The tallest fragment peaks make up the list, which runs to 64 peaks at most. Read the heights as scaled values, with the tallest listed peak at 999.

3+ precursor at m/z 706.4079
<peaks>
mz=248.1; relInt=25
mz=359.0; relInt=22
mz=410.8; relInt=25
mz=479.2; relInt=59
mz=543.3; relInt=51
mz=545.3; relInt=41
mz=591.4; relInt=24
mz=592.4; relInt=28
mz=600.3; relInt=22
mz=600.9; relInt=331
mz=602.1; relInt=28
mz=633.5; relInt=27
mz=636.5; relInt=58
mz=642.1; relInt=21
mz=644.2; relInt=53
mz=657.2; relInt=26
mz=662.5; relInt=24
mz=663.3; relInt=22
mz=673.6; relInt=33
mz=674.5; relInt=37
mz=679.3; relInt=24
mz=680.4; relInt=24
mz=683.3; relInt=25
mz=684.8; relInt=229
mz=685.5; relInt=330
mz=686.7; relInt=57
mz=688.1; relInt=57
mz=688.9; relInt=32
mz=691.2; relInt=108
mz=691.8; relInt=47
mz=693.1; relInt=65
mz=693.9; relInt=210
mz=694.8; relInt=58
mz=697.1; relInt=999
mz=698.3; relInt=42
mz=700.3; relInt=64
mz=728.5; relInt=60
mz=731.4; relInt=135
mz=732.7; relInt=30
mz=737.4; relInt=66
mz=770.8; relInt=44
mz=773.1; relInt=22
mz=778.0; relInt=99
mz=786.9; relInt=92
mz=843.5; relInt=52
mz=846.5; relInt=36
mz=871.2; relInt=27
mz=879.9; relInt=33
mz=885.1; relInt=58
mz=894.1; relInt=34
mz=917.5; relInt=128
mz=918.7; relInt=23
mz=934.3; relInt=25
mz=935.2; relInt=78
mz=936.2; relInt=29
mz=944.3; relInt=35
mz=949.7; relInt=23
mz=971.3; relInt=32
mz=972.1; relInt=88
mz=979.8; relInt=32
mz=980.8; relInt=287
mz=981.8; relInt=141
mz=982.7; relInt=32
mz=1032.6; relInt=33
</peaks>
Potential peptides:
#1 [TMT6plex]-EK[TMT6plex]IQQDADSVITVGR - secure, 99%
Precursor mass error: +5.9 ppm
Intensity explained: 32%
Bond coverage: 9 of 14
Protein match: Golgi resident protein GCP60 (ACBD3, Q9H3P7)
Protein positions: 385-399
Taxon: Homo sapiens
Precursor neutral mass: 2116.202 Da
Interpreted peaks:
y5	545.3
b6++	600.9
y6	644.2
b8-H2O++	684.8
b8++	693.9
y7	731.4
b9++	737.4
b10-H2O++	778.0
b10++	786.9
b11++	843.5
y8	846.5
b12++	894.1
y9	917.5
y9 isotope	918.7
b14++	972.1
y10	1032.6

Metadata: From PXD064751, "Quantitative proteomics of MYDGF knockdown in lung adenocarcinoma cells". Material from Homo sapiens was analysed. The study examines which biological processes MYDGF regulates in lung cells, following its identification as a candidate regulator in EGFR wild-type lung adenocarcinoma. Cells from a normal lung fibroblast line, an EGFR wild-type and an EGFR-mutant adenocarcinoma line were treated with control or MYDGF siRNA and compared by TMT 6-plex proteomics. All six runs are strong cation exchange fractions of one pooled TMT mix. Proteolytic enzyme: trypsin. For these measurements the instrument was Orbitrap Fusion Lumos and fragmentation was done by CID. Fragment masses are of low resolution, good to about 0.5 m/z.